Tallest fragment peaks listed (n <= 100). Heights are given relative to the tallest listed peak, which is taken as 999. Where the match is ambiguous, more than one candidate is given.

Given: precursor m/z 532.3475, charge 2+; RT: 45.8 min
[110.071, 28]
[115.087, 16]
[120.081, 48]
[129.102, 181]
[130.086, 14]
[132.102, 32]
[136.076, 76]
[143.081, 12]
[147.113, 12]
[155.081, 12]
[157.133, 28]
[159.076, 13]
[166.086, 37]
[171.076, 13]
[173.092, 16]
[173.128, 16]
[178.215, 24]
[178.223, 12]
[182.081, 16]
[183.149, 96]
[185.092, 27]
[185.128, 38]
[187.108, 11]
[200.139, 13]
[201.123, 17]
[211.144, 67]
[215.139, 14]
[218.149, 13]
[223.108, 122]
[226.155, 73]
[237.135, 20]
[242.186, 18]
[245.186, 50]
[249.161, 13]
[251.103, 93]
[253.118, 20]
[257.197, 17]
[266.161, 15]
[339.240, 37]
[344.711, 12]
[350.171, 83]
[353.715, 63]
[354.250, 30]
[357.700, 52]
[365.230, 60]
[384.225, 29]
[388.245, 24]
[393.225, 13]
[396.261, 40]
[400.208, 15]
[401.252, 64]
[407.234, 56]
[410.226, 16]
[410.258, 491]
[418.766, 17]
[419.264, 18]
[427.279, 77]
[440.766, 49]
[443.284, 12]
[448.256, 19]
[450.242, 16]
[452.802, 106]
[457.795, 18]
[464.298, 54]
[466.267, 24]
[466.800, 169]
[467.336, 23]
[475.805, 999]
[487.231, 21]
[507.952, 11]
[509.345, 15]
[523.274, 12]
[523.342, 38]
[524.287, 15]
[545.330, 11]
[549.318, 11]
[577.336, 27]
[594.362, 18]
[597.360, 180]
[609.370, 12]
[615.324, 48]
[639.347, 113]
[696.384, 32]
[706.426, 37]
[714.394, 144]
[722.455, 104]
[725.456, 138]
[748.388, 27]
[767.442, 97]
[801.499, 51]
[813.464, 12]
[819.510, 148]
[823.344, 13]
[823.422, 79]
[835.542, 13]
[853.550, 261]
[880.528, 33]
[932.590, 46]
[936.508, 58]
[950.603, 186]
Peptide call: LPKKPGPTIL
ID confidence: 99%
Monoisotopic mass: 1062.6801 Da | Error: +0.3 ppm | Intensity explained: 56% | Bond coverage: 7 of 9 | Taxon: Homo sapiens | Observed mass: 1062.680 Da
Explained peaks:
132.102 y1
155.081 int PG
183.149 a2
211.144 b2
215.139 int TI
226.155 int PK
245.186 y2
257.197 int KK
339.240 b3
354.250 int PKK
401.252 b8-H2O^2
410.258 b8^2
418.766 y8-NH3^2
419.264 y8-NH3^2+i
427.279 y8^2
443.284 y4
457.795 b9-H2O^2
466.267 int PGPTI
466.800 b9^2
467.336 b4
475.805 y9^2
523.342 p-H2O^2
597.360 y6
725.456 y7
801.499 b8-H2O
819.510 b8
835.542 y8-H2O
853.550 y8
932.590 b9
950.603 y9
Likely co-fragmented peptide: SYVHKVPSF (2+, m/z 532.28): y1 166.086, b2 251.103, y2 253.118, b3 350.171, b4 487.231, y5 577.336, b5 615.324, b6 714.394, y7 813.464

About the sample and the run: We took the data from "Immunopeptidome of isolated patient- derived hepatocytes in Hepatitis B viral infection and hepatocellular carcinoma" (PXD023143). Sample from Homo sapiens. Sample details: extract: HLA-I bound peptides (immunoprecipitation). Was there a digestion step? No, the peptides were measured without protease treatment. The fragmentation method was HCD, and the measurements were made on Orbitrap Fusion Lumos.